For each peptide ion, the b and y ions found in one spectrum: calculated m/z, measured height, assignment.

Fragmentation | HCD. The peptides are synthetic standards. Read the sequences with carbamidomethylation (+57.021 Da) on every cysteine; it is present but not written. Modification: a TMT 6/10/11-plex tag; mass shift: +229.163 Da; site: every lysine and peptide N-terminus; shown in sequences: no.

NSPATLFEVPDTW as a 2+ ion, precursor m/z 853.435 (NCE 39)
205.097 <0.37> <y1>
306.145 <0.63> <y2>
344.213 <0.15> <b1>
421.172 <0.04> <y3>
431.245 <0.40> <b2>
518.225 <0.42> <y4>
599.335 <0.26> <b4>
617.293 <0.07> <y5>
700.383 <0.67> <b5>
813.467 <0.84> <b6>
960.535 <0.41> <b7>
1089.578 <1.00> <b8>
1188.646 <0.24> <b9>

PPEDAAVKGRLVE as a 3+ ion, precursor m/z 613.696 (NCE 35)
148.060 <0.07> <y1>
247.129 <0.04> <y2>
327.223 <0.02> <b1>
360.213 <0.01> <y3>
515.335 <0.03> <y7++>
550.853 <0.03> <y8++>
553.318 <0.07> <b3>
573.336 <0.04> <y5>
586.372 <1.00> <y9++>
633.877 <0.13> <b8++>
643.885 <0.10> <y10++>
662.387 <0.04> <b9++>
668.345 <0.52> <b4>
708.406 <0.03> <y11++>
739.382 <0.07> <b5>
756.933 <0.24> <y12++>
810.419 <0.08> <b6>
909.488 <0.02> <b7>
1512.858 <0.02> <y12>

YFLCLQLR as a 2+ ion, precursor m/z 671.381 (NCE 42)
175.119 <1.00> <y1>
288.203 <0.11> <y2>
393.234 <0.47> <b1>
416.262 <0.09> <y3>
540.302 <0.63> <b2>
653.386 <0.69> <b3>
689.376 <0.14> <y5>
802.460 <0.15> <y6>
813.417 <0.63> <b4>
926.501 <0.18> <b5>
949.529 <0.26> <y7>
1054.559 <0.11> <b6>

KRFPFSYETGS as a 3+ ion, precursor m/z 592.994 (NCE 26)
106.050 <0.10> <y1>
163.071 <0.17> <y2>
264.119 <0.09> <y3>
372.268 <0.01> <b2++>
445.802 <0.02> <b3++>
567.863 <0.05> <b5++>
611.379 <0.07> <b6++>
692.911 <0.16> <b7++>
757.432 <1.00> <b8++>
807.956 <0.54> <b9++>
836.467 <0.32> <b10++>

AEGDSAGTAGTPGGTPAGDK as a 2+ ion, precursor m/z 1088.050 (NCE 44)
301.207 <0.38> <b1>
376.276 <0.85> <y1>
430.250 <0.38> <b2>
487.271 <0.14> <b3>
491.303 <0.09> <y2>
548.324 <0.25> <y3>
602.298 <1.00> <b4>
619.361 <0.09> <y4>
689.330 <0.38> <b5>
716.414 <0.58> <y5>
760.367 <0.22> <b6>
817.389 <0.25> <b7>
873.429 <0.02> <y18++>
918.437 <0.21> <b8>
931.505 <0.05> <y8>
989.474 <0.13> <b9>
1028.557 <0.17> <y9>
1046.495 <0.20> <b10>
1147.543 <0.07> <b11>
1186.627 <0.02> <y11>
1301.617 <0.01> <b13>

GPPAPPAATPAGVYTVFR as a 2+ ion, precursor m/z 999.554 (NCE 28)
175.119 <0.07> <y1>
287.192 <0.23> <b1>
322.187 <0.04> <y2>
384.244 <0.10> <b2>
522.303 <0.02> <y4>
552.334 <0.86> <b4>
649.387 <0.04> <b5>
723.891 <0.19> <y14++>
807.936 <0.02> <y16++>
817.477 <0.04> <b7>
856.462 <1.00> <y17++>
888.514 <0.06> <b8>
989.562 <0.13> <b9>
1009.547 <0.12> <y9>
1110.594 <0.06> <y10>
1157.652 <0.03> <b11>
1181.631 <0.04> <y11>
1313.741 <0.03> <b13>
1349.721 <0.06> <y13>
1446.774 <0.46> <y14>
1614.864 <0.04> <y16>

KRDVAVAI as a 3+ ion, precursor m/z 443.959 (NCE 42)
132.102 <0.52> <y1>
203.139 <0.18> <y2>
294.218 <0.04> <b1++>
372.268 <0.08> <b2++>
429.782 <0.88> <b3++>
472.313 <0.05> <y5>
479.316 <0.51> <b4++>
514.834 <1.00> <b5++>
564.369 <0.27> <b6++>
599.887 <0.04> <b7++>
858.556 <0.02> <b3>
1028.662 <0.03> <b5>

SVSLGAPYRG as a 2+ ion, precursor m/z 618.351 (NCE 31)
317.202 <0.21> <b1>
416.271 <0.11> <b2>
492.257 <0.13> <y4>
503.303 <0.17> <b3>
563.294 <0.05> <y5>
580.835 <0.30> <b9++>
616.387 <0.16> <b4>
620.315 <0.21> <y6>
673.408 <0.44> <b5>
733.399 <0.11> <y7>
744.445 <1.00> <b6>
820.431 <0.38> <y8>
919.500 <0.25> <y9>
1004.561 <0.11> <b8>

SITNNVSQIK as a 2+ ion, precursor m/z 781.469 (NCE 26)
317.202 <0.34> <b1>
376.276 <1.00> <y1>
430.286 <0.42> <b2>
489.360 <0.31> <y2>
531.334 <0.24> <b3>
617.418 <0.20> <y3>
645.377 <0.19> <b4>
704.450 <0.69> <y4>
759.420 <0.52> <b5>
803.519 <0.27> <y5>
858.488 <0.48> <b6>
917.562 <0.20> <y6>
945.520 <0.17> <b7>
1031.605 <0.29> <y7>
1073.579 <0.32> <b8>
1132.652 <0.48> <y8>
1186.663 <0.48> <b9>
1245.736 <0.19> <y9>

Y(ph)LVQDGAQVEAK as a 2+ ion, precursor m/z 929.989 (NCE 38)
376.276 <0.84> <y1>
447.313 <0.88> <y2>
473.200 <1.00> <b1>
576.355 <0.53> <y3>
586.284 <0.62> <b2>
675.424 <0.30> <y4>
685.352 <0.56> <b3>
803.482 <0.20> <y5>
813.411 <0.35> <b4>
874.520 <0.12> <y6>
928.438 <0.63> <b5>
931.541 <0.58> <y7>
985.459 <0.16> <b6>
1046.568 <0.23> <y8>
1056.496 <0.17> <b7>
1174.627 <0.19> <y9>
1184.555 <0.19> <b8>
1273.695 <0.07> <y10>
1283.623 <0.06> <b9>
1386.779 <0.10> <y11>
1412.666 <0.06> <b10>
1483.703 <0.05> <b11>

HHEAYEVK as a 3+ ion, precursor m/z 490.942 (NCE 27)
252.648 <0.14> <b2++>
317.169 <0.76> <b3++>
352.688 <1.00> <b4++>
367.229 <0.14> <b1>
376.276 <0.40> <y1>
384.229 <0.03> <y4++>
434.219 <0.35> <b5++>
475.344 <0.47> <y2>
498.740 <0.66> <b6++>
504.288 <0.13> <b2>
548.275 <0.13> <b7++>
552.798 <0.04> <y7++>
604.387 <0.38> <y3>
633.331 <0.06> <b3>
704.368 <0.07> <b4>
767.450 <0.28> <y4>
838.487 <0.25> <y5>
967.530 <0.03> <y6>

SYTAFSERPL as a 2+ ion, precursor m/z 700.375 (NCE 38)
229.155 <1.00> <y2>
317.202 <0.43> <b1>
385.256 <0.34> <y3>
480.266 <0.24> <b2>
514.298 <0.05> <y4>
581.313 <0.36> <b3>
586.301 <0.78> <b8++>
601.330 <0.09> <y5>
634.827 <0.06> <b9++>
652.350 <0.68> <b4>
748.399 <0.09> <y6>
799.419 <0.39> <b5>
819.436 <0.12> <y7>
886.451 <0.21> <b6>
920.484 <0.16> <y8>
1015.493 <0.21> <b7>
1083.547 <0.13> <y9>
1171.594 <0.10> <b8>